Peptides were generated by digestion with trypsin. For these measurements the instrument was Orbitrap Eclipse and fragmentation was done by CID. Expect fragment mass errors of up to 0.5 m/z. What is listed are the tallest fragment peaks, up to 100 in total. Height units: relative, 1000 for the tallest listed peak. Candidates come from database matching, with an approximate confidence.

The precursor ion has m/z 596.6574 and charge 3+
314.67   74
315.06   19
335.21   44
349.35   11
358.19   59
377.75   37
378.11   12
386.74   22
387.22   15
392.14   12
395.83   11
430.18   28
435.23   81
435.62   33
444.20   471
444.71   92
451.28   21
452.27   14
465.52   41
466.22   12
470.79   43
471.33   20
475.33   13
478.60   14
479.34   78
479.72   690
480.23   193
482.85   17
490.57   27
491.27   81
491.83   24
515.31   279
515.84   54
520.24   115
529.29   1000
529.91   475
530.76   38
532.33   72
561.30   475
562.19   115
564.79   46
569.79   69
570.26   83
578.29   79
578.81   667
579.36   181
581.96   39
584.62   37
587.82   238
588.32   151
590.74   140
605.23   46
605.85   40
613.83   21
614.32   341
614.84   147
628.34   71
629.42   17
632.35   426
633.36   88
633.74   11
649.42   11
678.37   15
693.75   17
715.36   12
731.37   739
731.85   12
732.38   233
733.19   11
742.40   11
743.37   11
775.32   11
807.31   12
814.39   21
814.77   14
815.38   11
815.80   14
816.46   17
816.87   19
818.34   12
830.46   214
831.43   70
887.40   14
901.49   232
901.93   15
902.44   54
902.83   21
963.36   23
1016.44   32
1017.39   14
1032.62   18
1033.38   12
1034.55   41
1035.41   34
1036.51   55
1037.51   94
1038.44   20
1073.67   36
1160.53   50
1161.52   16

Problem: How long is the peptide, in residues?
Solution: A total of 15 residues.

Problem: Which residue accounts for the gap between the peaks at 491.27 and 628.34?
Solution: Observed difference: 137.07. Matching residue: histidine (H). Residue mass: 137.06.

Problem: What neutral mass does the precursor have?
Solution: Neutral mass = 3 × (m/z − 1.00728) = 1786.950 Da.

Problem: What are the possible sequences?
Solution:
* [TMTpro]-SVHSGDAVVAPSTTR	99%

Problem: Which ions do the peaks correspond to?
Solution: {"b3(2+)": 314.67, "b5(2+)": 386.74, "b6-H2O(2+)": 435.23, "b6(2+)": 444.20, "y9(2+)": 451.28, "b7(2+)": 479.72, "b2": 491.27, "b8-H2O(2+)": 520.24, "b8(2+)": 529.29, "y5": 561.30, "y5 iso1": 562.19, "b9-H2O(2+) or b9-NH3(2+)": 570.26, "b9(2+)": 578.81, "p-H2O(3+)": 590.74, "b10(2+)": 614.32, "b3": 628.34, "b3 iso1": 629.42, "y6": 632.35, "y6 iso1": 633.36, "y7": 731.37, "y8": 830.46, "y8 iso1": 831.43, "y9": 901.49, "y10": 1016.44, "y10 iso1": 1017.39, "y11": 1073.67, "y12": 1160.53, "y12 iso1": 1161.52}

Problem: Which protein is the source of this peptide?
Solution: Response regulator transcription factor (J4032_02645, A0ABY3WJ29), residues 118 to 132; the same sequence is also encoded elsewhere (other genes: 1).

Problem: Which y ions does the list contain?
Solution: y5, y6, y7, y8, y9, y10, y11 and y12.

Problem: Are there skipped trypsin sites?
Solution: None were missed.